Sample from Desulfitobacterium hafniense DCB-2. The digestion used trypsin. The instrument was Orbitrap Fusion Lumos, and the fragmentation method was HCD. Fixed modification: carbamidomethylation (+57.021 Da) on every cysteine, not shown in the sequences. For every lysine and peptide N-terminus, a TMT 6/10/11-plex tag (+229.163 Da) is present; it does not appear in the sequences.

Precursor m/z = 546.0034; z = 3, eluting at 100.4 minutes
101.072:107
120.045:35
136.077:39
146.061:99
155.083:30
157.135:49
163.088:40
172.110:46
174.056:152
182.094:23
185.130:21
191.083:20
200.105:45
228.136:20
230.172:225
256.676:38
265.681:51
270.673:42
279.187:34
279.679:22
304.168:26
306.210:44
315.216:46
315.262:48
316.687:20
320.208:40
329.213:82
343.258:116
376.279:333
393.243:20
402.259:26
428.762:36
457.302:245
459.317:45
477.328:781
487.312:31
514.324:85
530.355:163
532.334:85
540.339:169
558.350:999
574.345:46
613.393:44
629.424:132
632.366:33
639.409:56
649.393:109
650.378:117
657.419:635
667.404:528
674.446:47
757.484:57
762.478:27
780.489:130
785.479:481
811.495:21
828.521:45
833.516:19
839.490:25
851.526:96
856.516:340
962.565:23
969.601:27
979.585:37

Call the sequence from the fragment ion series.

The neutral mass of the precursor (m/z 546.0034, 3+) is 1634.988 Da.

y ions read from the C-terminal end; the starting point is water plus a proton (19.018):
y1 376.279: +357.261 = K(+229.16)
y2 477.328: +101.049 = T
y3 667.404: +190.076 = W(+3.99)
y4 780.489: +113.085 = L/I
y5 851.526: +71.037 = A
y6 979.585: +128.059 = Q
Subtracting the last y ion from MH+: 656.41 = unidentified residues

The b ladder begins at 1.007 (a proton) and is read from the N-terminus:
b1 343.258: +342.251 = L/I with the terminal +229.16
b2 457.302: +114.044 = N
b3 558.350: +101.048 = T
b4 657.419: +99.069 = V
b5 785.479: +128.060 = Q
b6 856.516: +71.037 = A
b7 969.601: +113.085 = L/I
Difference between MH+ less water and the last b ion: 648.38 = unidentified residues

The peptide assignment is INTVQALW[Trp->Kynurenin]TK, for which the calculated mass is 1634.976 Da. The ladders do not distinguish L from I.

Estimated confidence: 0.90
Fragment annotation: 376.279 [y1]; 477.328 [y2]; 667.404 [y3]; 780.489 [y4]; 851.526 [y5]; 979.585 [y6]; 343.258 [b1]; 457.302 [b2]; 558.350 [b3]; 657.419 [b4]; 785.479 [b5]; 856.516 [b6]; 969.601 [b7]; 459.317 [y2-18]; 649.393 [y3-18]; 650.378 [y3-17]; 762.478 [y4-18]; 833.516 [y5-18]; 962.565 [y6-17]; 540.339 [b3-18]; 639.409 [b4-18]; 839.490 [b6-17]; 315.262 [a1]; 530.355 [a3]; 629.424 [a4]; 757.484 [a5]; 828.521 [a6]; 157.135 [AL-28 internal]; 172.110 [QA-28 internal]; 185.130 [AL internal]; 200.105 [QA internal]; 228.136 [VQ internal]; 304.168 [LW[Trp->Kynurenin] internal]; 101.072 [immonium Q]; 230.172 [intact tag]